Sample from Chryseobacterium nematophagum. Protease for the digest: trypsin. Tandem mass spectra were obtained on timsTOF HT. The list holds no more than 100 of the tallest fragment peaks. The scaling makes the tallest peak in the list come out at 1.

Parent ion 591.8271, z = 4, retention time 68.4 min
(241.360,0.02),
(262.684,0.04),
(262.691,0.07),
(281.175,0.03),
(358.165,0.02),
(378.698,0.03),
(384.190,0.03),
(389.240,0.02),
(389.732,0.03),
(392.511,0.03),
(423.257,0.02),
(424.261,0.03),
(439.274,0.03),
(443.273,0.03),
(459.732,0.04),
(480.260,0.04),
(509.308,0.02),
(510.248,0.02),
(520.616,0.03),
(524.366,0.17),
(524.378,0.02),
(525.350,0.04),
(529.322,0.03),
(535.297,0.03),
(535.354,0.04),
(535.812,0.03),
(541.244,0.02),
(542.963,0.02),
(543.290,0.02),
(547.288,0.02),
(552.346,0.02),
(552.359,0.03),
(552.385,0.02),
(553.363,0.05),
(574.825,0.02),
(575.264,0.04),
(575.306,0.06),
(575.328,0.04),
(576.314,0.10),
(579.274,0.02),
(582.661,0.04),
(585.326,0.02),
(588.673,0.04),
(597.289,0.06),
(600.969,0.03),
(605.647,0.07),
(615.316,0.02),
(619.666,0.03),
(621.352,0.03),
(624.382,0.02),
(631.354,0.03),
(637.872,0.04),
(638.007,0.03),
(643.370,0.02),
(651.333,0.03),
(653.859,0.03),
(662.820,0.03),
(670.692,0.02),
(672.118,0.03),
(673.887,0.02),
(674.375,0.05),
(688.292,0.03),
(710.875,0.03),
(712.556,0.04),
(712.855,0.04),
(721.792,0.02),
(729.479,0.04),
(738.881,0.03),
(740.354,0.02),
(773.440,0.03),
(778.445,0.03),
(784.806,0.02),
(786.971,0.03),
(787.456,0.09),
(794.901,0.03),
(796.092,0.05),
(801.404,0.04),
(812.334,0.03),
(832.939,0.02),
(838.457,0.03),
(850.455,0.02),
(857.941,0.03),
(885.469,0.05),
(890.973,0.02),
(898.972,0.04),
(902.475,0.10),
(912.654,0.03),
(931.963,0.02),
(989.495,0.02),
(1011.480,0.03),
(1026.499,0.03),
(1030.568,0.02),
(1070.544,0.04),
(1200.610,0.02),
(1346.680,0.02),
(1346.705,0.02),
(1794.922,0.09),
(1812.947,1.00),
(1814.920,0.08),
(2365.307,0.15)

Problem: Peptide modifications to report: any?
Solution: No, there is none to report.

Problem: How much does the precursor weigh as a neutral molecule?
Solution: Multiplying (m/z − 1.00728) by 4 gives a neutral mass of 2363.279 Da.

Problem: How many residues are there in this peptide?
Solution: The peptide has 20 residues.

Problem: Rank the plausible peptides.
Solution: RKPGIPELQEWKDLVADLEK
Confidence: high
Other possibilities: none

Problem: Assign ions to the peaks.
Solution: 1812.947 -> y15 | 524.366 -> a5 | 902.475 -> y8 | 1794.922 -> y15-H2O | 787.456 -> y7 | 575.306 -> y5 | 597.289 -> int(PELQE) | 885.469 -> y8-NH3 | 674.375 -> y6 | 389.732 -> b7²⁺ | 552.359 -> b5 | 778.445 -> b7 | 439.274 -> b4 | 543.290 -> int(WKDL) | 1030.568 -> y9 | 574.825 -> b10²⁺ | 389.240 -> y3

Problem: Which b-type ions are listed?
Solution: b4, b5, b7 and b10.